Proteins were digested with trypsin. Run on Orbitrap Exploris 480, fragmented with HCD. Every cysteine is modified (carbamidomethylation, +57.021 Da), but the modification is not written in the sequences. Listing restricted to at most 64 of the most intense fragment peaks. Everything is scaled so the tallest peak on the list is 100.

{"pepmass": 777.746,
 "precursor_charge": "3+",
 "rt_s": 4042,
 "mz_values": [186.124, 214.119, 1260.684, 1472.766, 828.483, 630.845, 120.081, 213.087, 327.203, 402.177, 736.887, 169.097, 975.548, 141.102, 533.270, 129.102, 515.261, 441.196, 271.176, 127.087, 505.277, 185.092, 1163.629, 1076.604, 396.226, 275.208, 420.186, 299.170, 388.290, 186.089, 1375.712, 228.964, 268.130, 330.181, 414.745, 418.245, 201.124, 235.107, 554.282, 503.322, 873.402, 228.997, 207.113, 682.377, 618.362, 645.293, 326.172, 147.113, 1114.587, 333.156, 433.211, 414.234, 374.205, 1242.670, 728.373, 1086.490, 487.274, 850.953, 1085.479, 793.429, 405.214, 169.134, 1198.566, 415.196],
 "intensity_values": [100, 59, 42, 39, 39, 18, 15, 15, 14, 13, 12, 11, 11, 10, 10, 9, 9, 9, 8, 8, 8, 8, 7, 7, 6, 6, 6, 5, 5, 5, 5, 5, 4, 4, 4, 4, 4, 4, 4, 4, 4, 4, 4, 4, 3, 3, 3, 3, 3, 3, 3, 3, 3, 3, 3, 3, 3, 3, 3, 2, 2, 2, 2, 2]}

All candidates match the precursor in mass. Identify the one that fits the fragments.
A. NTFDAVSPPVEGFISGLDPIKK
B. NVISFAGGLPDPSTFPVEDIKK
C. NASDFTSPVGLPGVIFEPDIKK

Which one? B, NVISFAGGLPDPSTFPVEDIKK. b and y ions matched: 3 for A, 18 for B and 5 for C.

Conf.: 99%
Labelled peaks: 120.081 immonium F | 129.102 y1-H2O+ | 147.113 y1+ | 185.092 PS internal | 186.089 AGG internal | 186.124 a2+ | 201.124 IS internal | 207.113 SF-CO internal | 213.087 PD internal | 214.119 b2+ | 235.107 SF internal | 275.208 y2+ | 299.170 AGGL internal | 326.172 LPD internal | 327.203 b3+ | 333.156 FAGG internal | 388.290 y3+ | 396.226 b4-H2O+ | 414.234 b4+ | 414.745 y7++ | 433.211 PSTF internal | 441.196 PVED internal | 503.322 y4+ | 554.282 PVEDI internal | 630.845 y11++ | 645.293 PDPSTF internal | 682.377 PVEDIK internal | 728.373 b8-H2O+ | 736.887 y13++ | 793.429 y14++ | 828.483 y7+ | 975.548 y8+ | 1076.604 y9+ | 1163.629 y10+ | 1242.670 y11-H2O+ | 1260.684 y11+ | 1375.712 y12+ | 1472.766 y13+